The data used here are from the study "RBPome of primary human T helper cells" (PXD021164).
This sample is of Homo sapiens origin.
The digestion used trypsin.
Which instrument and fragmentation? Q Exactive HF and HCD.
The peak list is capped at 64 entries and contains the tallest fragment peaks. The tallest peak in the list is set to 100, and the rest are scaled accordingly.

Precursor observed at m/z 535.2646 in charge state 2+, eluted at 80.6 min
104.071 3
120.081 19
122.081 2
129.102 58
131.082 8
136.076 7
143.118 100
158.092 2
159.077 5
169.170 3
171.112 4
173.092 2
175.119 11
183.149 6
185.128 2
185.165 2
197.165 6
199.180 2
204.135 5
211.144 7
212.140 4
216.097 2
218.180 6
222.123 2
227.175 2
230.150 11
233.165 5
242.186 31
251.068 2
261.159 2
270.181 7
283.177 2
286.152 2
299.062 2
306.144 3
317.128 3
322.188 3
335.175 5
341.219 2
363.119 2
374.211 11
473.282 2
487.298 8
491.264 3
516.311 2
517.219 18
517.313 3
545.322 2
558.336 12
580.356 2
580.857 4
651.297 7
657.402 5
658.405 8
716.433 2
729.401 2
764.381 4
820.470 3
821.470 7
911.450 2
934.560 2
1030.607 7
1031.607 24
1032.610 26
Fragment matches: 335.175 [y2+ +M(cam)K], 491.264 [y4+ +GV], 651.297 [y5+ +C(cam)], 764.381 [y6+ +L], 911.450 [y7+ +F], 159.077 [b2+ +SA], 306.144 [b3+ +F], 129.102 [y1-H2O+], 131.082 [a2+], 120.081 [F immonium]
Leading candidate: SAFLC(cam)GVM(cam)K 35%
Observed mass: 1068.515 Da